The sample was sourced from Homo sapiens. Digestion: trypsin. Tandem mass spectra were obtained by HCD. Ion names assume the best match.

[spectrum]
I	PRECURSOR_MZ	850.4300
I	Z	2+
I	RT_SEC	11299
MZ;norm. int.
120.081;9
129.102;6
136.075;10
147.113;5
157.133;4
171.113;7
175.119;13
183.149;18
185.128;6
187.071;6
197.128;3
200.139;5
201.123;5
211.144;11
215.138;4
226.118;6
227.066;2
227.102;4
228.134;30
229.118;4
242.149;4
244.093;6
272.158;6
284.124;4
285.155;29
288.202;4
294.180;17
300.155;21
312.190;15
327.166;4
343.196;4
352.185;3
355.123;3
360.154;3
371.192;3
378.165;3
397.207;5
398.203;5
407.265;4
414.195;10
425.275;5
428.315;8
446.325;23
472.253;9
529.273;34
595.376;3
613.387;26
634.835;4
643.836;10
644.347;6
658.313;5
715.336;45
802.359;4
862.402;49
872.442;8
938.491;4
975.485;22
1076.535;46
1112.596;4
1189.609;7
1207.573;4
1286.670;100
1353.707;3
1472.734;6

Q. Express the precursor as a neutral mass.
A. 1698.845 Da, the result of (m/z minus 1.00728) times 2.

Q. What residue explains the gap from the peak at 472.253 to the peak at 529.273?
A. That is a gap of 57.020, so it matches glycine (G) (residue mass 57.021).

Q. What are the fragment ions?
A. immonium F 120.081, internal LG 171.113, y1 175.119, internal PI-CO 183.149, internal GE 187.071, internal IT-H2O 197.128, a2 200.139, internal PI 211.144, internal IT 215.138, internal GPA 226.118, internal EP 227.102, b2 228.134, internal GEG 244.093, internal GEP 284.124, b3 285.155, internal PIT-H2O 294.180, internal LGE 300.155, internal PIT 312.190, internal LGEP 397.207, b4 414.195, internal PITL 425.275, y4 472.253, y5 529.273, y12-H2O++ 634.835, y12++ 643.836, y6 658.313, y7 715.336, y8 862.402, y9 975.485, y10 1076.535, y11 1189.609, y12 1286.670, y14 1472.734

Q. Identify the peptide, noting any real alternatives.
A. {"(+43.01)-ALGEPITLFGEGPAER": "99%"}

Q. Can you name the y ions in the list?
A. y1, y4, y5, y6, y7, y8, y9, y10, y11, y12 and y14.